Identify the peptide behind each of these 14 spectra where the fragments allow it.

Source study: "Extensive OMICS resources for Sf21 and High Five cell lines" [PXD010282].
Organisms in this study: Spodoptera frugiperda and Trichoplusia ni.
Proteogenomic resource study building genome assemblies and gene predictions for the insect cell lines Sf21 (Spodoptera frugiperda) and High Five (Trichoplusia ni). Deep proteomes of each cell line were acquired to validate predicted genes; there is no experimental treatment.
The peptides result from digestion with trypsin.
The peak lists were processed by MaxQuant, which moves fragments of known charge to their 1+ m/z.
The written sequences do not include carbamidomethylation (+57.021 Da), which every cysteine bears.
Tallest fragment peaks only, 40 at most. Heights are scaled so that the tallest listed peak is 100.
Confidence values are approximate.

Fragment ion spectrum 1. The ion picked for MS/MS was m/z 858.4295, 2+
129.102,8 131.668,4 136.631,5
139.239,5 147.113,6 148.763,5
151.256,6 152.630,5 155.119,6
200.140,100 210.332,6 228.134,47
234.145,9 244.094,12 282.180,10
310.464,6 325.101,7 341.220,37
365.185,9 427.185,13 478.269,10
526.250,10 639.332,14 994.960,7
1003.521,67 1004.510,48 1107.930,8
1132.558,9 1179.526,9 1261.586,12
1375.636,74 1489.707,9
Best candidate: NLLNEEPAEEVLMSK [0.99]
Monoisotopic mass: 1714.8448 Da; Precursor mass error: -0.2 ppm; Backbone bonds with an ion: 9 of 14
Peak labels: 129.10 y1-H2O | 147.11 y1 | 200.14 a2 | 228.13 b2 | 234.15 y2 | 244.09 int. NE | 341.22 b3 | 365.19 y3 | 427.19 int. EEPA | 478.27 y4 | 526.25 int. PAEEV | 639.33 int. PAEEVL | 1003.52 y9 | 1132.56 y10 | 1261.59 y11 | 1375.64 y12

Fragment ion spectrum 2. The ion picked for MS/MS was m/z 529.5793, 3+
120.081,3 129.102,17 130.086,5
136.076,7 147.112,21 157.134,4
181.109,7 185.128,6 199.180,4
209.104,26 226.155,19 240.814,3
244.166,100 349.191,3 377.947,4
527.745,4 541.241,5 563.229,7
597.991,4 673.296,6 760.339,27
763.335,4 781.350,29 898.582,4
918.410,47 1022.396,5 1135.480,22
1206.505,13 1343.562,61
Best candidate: HALSNEEHYFDPK [0.99]
Monoisotopic mass: 1585.7161 Da; Precursor mass error: -0.0 ppm; Backbone bonds with an ion: 6 of 12
Peak labels: 120.08 imm(F) | 129.10 y1-H2O | 130.09 y1-NH3 | 136.08 imm(Y) | 147.11 y1 | 157.13 int. AL-CO | 181.11 a2 | 185.13 int. AL | 209.10 b2 | 226.16 y2-H2O | 244.17 y2 | 541.24 b9^2+ | 563.23 int. HYFD | 763.34 b7-H2O | 781.35 b7 | 918.41 b8 | 1343.56 b11

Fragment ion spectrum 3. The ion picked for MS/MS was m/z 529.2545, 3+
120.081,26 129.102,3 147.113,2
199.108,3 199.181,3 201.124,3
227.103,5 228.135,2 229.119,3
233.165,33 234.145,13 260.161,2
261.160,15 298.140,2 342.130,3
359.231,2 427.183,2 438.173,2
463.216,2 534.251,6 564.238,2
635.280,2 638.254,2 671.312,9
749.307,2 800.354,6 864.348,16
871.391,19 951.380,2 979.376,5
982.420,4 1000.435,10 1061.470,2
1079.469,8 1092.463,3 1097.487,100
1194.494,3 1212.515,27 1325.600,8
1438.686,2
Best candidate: FLIDPEAEHANDSK [0.99]
Monoisotopic mass: 1584.7420 Da; Precursor mass error: -0.2 ppm; Backbone bonds with an ion: 12 of 13
Peak labels: 120.08 imm(F) | 129.10 y1-H2O | 147.11 y1 | 199.11 int. PE-CO | 201.12 int. ID-CO | 227.10 int. PE | 229.12 int. ID | 233.17 a2 | 234.15 y2 | 261.16 b2 | 298.14 int. PEA | 342.13 int. DPE | 427.18 int. PEAE | 438.17 int. HAND | 463.22 y4 | 534.25 y5 | 564.24 int. PEAEH | 635.28 int. PEAEHA | 671.31 y6 | 800.35 y7 | 871.39 y8 | 982.42 y9-H2O | 1000.44 y9 | 1079.47 y10-H2O | 1097.49 y10 | 1194.49 y11-H2O | 1212.52 y11 | 1325.60 y12 | 1438.69 y13

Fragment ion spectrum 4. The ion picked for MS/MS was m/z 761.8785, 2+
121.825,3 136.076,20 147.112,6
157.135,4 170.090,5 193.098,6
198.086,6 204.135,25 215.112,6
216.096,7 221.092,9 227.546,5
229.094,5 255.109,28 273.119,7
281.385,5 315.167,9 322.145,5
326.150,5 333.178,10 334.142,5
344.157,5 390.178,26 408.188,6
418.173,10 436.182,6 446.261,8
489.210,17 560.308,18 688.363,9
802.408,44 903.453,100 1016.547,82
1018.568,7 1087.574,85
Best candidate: GGTGYALTNQNLEGK [0.99]
Monoisotopic mass: 1521.7423 Da; Precursor mass error: +0.1 ppm; Backbone bonds with an ion: 12 of 14
Peak labels: 136.08 imm(Y) | 147.11 y1 | 193.10 int. GY-CO | 198.09 b3-H2O | 204.14 y2 | 216.10 b3 | 221.09 int. GY | 255.11 b4-H2O | 273.12 b4 | 315.17 y3-H2O | 333.18 y3 | 344.16 int. TNQ | 408.19 a5 | 418.17 b5-H2O | 436.18 b5 | 446.26 y4 | 489.21 b6-H2O | 560.31 y5 | 688.36 y6 | 802.41 y7 | 903.45 y8 | 1016.55 y9 | 1087.57 y10

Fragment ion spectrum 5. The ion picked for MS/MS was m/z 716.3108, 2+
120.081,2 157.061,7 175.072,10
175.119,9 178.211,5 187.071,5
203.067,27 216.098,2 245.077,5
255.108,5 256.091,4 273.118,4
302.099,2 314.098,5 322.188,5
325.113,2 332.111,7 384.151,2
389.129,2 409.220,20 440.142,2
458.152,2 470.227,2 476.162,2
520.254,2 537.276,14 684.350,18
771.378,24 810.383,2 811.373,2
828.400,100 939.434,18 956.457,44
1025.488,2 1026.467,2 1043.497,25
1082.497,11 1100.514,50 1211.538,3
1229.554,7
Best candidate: SDEGSQGSFQSFR [0.99]
Monoisotopic mass: 1430.6062 Da; Precursor mass error: +0.6 ppm; Backbone bonds with an ion: 11 of 12
Peak labels: 120.08 imm(F) | 175.07 a2 | 175.12 y1 | 187.07 int. EG | 203.07 b2 | 216.10 int. SQ | 245.08 int. DE | 255.11 int. GSQ-H2O | 273.12 int. GSQ | 302.10 int. DEG | 314.10 b3-H2O | 322.19 y2 | 332.11 b3 | 389.13 b4 | 409.22 y3 | 458.15 b5-H2O | 476.16 b5 | 520.25 y4-NH3 | 537.28 y4 | 684.35 y5 | 771.38 y6 | 810.38 y7-H2O | 811.37 y7-NH3 | 828.40 y7 | 939.43 y8-NH3 | 956.46 y8 | 1025.49 y9-H2O | 1026.47 y9-NH3 | 1043.50 y9 | 1082.50 y10-H2O | 1100.51 y10 | 1211.54 y11-H2O | 1229.55 y11

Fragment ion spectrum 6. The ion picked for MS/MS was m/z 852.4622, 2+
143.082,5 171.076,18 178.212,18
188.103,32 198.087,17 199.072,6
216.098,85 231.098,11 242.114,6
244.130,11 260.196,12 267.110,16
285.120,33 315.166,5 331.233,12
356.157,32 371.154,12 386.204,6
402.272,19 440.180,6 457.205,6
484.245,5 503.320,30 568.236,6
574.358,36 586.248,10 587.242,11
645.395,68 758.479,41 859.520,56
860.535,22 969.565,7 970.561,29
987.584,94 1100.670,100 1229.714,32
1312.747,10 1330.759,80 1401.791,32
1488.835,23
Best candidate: NTSATELQTIAATAALK [0.99]
Monoisotopic mass: 1702.9101 Da; Precursor mass error: -0.2 ppm; Backbone bonds with an ion: 14 of 16
Peak labels: 143.08 int. AA | 188.10 a2 | 198.09 b2-H2O | 199.07 b2-NH3 | 216.10 b2 | 231.10 int. TE | 244.13 int. AAT | 260.20 y2 | 285.12 b3-H2O | 315.17 int. AATA | 331.23 y3 | 356.16 b4-H2O | 402.27 y4 | 457.21 b5-H2O | 503.32 y5 | 574.36 y6 | 586.25 b6-H2O | 645.40 y7 | 758.48 y8 | 859.52 y9 | 970.56 y10-NH3 | 987.58 y10 | 1100.67 y11 | 1229.71 y12 | 1312.75 y13-H2O | 1330.76 y13 | 1401.79 y14 | 1488.84 y15

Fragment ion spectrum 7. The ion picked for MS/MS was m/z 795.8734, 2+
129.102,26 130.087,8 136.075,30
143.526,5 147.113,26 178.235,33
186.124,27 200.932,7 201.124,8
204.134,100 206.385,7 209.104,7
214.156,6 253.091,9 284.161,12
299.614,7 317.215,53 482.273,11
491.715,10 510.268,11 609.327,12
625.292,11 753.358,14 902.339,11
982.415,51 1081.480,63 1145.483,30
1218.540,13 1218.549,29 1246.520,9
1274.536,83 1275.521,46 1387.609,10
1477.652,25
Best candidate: ISTAHDQNDYEIGK [0.99]
Monoisotopic mass: 1589.7322 Da; Precursor mass error: +0.1 ppm; Backbone bonds with an ion: 11 of 13
Peak labels: 129.10 y1-H2O | 130.09 y1-NH3 | 136.08 imm(Y) | 147.11 y1 | 186.12 y2-H2O | 201.12 b2 | 204.13 y2 | 209.10 int. AH | 253.09 int. HD | 284.16 b3-H2O | 317.22 y3 | 482.27 a5 | 491.72 b9^2+ | 510.27 b5 | 609.33 y5 | 625.29 b6 | 753.36 b7 | 982.42 b9 | 1081.48 y9 | 1145.48 b10 | 1218.54 y10 | 1274.54 b11 | 1387.61 b12 | 1477.65 y13

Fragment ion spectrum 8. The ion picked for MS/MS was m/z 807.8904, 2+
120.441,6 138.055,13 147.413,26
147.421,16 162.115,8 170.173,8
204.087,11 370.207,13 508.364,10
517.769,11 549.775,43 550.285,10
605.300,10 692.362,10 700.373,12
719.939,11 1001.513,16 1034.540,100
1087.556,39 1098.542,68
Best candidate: IQQM(+15.99)PPGM(+15.99)PSAAQAR [0.60] or none of these [0.40]
Peak labels: 370.21 b3 | 517.77 y11-CH4SO^2+ | 549.78 y11^2+ | 700.37 y7 | 1034.54 y11-CH4SO | 1098.54 y11

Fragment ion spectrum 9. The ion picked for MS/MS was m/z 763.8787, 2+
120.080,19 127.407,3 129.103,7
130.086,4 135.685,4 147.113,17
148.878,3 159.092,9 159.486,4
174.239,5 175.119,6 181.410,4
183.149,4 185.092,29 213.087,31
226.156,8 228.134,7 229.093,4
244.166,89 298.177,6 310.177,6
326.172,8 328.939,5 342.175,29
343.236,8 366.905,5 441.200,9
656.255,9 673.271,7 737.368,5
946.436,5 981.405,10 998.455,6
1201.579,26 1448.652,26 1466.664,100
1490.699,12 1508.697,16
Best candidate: DPIDNSENLWVPK [0.99]
Monoisotopic mass: 1525.7413 Da; Precursor mass error: +1.0 ppm; Backbone bonds with an ion: 7 of 12
Peak labels: 129.10 y1-H2O | 130.09 y1-NH3 | 147.11 y1 | 159.09 imm(W) | 185.09 a2 | 213.09 b2 | 226.16 y2-H2O | 228.13 int. NL | 244.17 y2 | 298.18 a3 | 326.17 b3 | 343.24 y3 | 441.20 b4 | 981.41 b9-NH3 | 998.46 b9 | 1201.58 y10

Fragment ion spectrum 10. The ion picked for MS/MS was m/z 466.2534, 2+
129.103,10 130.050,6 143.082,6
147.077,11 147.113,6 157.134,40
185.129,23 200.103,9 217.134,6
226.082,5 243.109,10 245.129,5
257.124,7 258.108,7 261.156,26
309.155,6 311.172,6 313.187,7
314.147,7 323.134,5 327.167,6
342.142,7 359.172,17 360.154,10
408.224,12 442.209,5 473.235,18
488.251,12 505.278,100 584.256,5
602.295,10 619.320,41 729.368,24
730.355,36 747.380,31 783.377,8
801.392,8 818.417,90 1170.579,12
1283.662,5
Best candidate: IAQNPFNK [0.99]
Monoisotopic mass: 930.4923 Da; Precursor mass error: -0.1 ppm; Backbone bonds with an ion: 7 of 7
Peak labels: 129.10 y1-H2O | 147.11 y1 | 157.13 a2 | 185.13 b2 | 200.10 int. AQ | 217.13 int. PF-CO | 243.11 int. QN | 245.13 int. PF | 261.16 y2 | 313.19 b3 | 314.15 int. AQN | 359.17 int. NPF | 408.22 y3 | 488.25 y4-NH3 | 505.28 y4 | 602.30 y5-NH3 | 619.32 y5 | 730.36 y6-NH3 | 747.38 y6 | 801.39 y7-NH3 | 818.42 y7

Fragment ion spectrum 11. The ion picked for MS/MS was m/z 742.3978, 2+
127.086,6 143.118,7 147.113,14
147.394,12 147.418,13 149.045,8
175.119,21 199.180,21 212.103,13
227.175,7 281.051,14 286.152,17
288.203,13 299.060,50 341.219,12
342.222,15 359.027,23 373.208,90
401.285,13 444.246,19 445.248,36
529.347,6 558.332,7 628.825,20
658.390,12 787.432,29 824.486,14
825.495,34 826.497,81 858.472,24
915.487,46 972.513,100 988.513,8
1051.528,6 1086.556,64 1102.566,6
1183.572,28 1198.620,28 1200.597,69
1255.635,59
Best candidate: LGINNGGAEEQLLR [0.99]
Monoisotopic mass: 1482.7791 Da; Precursor mass error: +1.3 ppm; Backbone bonds with an ion: 11 of 13
Peak labels: 143.12 a2 | 175.12 y1 | 199.18 int. LL-CO | 227.18 int. LL | 288.20 y2 | 401.29 y3 | 529.35 y4 | 658.39 y5 | 787.43 y6 | 858.47 y7 | 915.49 y8 | 972.51 y9 | 1086.56 y10 | 1183.57 y11-NH3 | 1200.60 y11

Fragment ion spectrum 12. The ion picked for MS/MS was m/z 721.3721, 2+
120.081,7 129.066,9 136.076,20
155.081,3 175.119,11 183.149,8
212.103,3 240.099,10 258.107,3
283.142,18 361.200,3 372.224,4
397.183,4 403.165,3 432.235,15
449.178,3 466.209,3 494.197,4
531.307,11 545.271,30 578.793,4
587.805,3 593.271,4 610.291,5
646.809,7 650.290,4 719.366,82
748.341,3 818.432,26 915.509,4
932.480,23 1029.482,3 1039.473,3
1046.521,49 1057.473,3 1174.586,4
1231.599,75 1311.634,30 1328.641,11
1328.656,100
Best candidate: LPGQNNVGMVAWR [0.99]
Monoisotopic mass: 1440.7296 Da; Precursor mass error: +0.0 ppm; Backbone bonds with an ion: 11 of 12
Peak labels: 155.08 int. PG | 175.12 y1 | 183.15 a2 | 283.14 int. PGQ | 361.20 y2 | 397.18 int. PGQN | 432.24 y3 | 531.31 y4 | 610.29 int. PGQNNV | 719.37 y6 | 818.43 y7 | 932.48 y8 | 1046.52 y9 | 1174.59 y10 | 1231.60 y11 | 1311.63 y12-NH3 | 1328.66 y12

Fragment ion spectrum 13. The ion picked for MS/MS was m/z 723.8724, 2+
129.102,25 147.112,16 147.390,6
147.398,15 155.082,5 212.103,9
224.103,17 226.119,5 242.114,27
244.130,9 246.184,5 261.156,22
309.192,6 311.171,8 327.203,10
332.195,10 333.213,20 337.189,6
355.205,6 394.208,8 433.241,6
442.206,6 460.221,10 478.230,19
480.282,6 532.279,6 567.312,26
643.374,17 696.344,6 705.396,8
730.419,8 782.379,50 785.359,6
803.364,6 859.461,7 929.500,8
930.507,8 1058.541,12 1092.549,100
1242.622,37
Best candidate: GPSLPNVPTNDHAK [0.90]
Monoisotopic mass: 1445.7263 Da; Precursor mass error: +2.7 ppm; Backbone bonds with an ion: 6 of 13
Peak labels: 129.10 y1-H2O | 147.11 y1 | 155.08 b2 | 224.10 b3-H2O | 242.11 b3 | 311.17 int. PNV | 327.20 a4 | 337.19 b4-H2O | 355.21 b4 | 782.38 y7 | 1092.55 b11

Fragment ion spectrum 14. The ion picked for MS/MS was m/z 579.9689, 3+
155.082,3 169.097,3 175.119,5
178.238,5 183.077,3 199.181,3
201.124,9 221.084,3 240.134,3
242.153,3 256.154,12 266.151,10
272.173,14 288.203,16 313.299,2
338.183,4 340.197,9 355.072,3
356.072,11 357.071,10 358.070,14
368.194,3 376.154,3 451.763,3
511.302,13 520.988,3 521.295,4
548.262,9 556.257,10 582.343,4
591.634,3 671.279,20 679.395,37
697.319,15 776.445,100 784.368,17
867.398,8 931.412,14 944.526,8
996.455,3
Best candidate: EAEPAAAGPPAPPAPPAAR [0.90]
Monoisotopic mass: 1736.8846 Da; Precursor mass error: +0.2 ppm; Backbone bonds with an ion: 7 of 18
Peak labels: 155.08 int. GP | 169.10 int. PA | 175.12 y1 | 183.08 b2-H2O | 240.13 int. PAA | 256.15 y5^2+ | 266.15 int. PPA | 340.20 y7^2+ | 368.19 int. PAAAG | 511.30 y5 | 521.30 y11^2+ | 582.34 y6 | 679.40 y7 | 697.32 b8 | 776.45 y8 | 944.53 y10